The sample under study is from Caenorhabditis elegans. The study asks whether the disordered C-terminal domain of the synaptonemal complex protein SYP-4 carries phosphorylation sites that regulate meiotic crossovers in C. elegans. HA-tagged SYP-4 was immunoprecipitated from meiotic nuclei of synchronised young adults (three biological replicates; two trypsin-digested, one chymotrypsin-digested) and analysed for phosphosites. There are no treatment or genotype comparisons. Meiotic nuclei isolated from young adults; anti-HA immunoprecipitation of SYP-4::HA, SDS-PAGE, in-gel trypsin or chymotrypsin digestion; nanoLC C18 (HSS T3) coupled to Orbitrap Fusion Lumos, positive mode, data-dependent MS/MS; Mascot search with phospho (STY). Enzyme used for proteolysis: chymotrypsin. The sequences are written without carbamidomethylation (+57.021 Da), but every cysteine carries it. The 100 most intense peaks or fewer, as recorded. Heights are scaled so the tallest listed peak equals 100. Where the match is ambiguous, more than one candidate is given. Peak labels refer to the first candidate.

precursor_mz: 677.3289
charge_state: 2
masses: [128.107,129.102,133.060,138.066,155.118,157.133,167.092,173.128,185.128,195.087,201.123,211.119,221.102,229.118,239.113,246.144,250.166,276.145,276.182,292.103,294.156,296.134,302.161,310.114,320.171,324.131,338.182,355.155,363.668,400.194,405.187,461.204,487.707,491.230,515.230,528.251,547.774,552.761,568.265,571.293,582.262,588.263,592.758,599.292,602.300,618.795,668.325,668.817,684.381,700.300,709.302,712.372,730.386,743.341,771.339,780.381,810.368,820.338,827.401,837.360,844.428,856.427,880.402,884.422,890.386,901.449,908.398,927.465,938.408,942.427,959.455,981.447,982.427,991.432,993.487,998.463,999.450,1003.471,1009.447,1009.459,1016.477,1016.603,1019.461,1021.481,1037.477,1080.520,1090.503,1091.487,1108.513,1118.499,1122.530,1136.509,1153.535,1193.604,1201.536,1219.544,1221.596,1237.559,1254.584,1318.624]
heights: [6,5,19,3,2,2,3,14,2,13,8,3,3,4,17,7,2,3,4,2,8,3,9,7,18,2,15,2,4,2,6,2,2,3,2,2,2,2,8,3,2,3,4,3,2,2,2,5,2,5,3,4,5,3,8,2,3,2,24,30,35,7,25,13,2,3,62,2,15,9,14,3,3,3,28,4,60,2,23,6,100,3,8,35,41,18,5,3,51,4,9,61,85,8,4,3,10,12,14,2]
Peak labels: 133.060 [y1 +N], 246.144 [y2 +L], 730.386 [y6], 844.428 [y7 +N], 959.455 [y8 +D], 1016.477 [y9 +G], 1153.535 [y10 +H], 1254.584 [y11 +T], 201.123 [b2 +VT], 338.182 [b3 +H], 780.381 [b7], 1037.477 [b9 +EQ], 1108.513 [b10 +A], 1221.596 [b11 +L], 229.118 [y2-NH3], 712.372 [y6-H2O], 827.401 [y7-NH3], 942.427 [y8-NH3], 998.463 [y9-H2O], 999.450 [y9-NH3], 1136.509 [y10-NH3], 568.265 [y10-H2O++], 1237.559 [y11-NH3], 618.795 [y11-H2O++], 320.171 [b3-H2O], 1019.461 [b9-H2O], 1090.503 [b10-H2O], 1091.487 [b10-NH3], 602.300 [b11-H2O++], 173.128 [a2], 1080.520 [a10], 1193.604 [a11], 668.325 [precursor-H2O++], 668.817 [precursor-NH3++], 157.133 [AL-CO internal], 167.092 [HG-CO internal], 185.128 [AL internal], 195.087 [HG internal], 211.119 [TH-CO internal], 221.102 [TH-H2O internal], 239.113 [TH internal], 296.134 [THG internal], 310.114 [HGD internal], 400.194 [NRE internal], 528.251 [NREQ internal]
Putative peptide: VTHGDNREQALN, 99%
Mods: none | Calculated monoisotopic mass: 1352.6433 Da | Precursor mass error: -0.0 ppm | Share of listed intensity explained: 65% | Bond coverage: 10 of 11 | Cleavage: one end was not made by the enzyme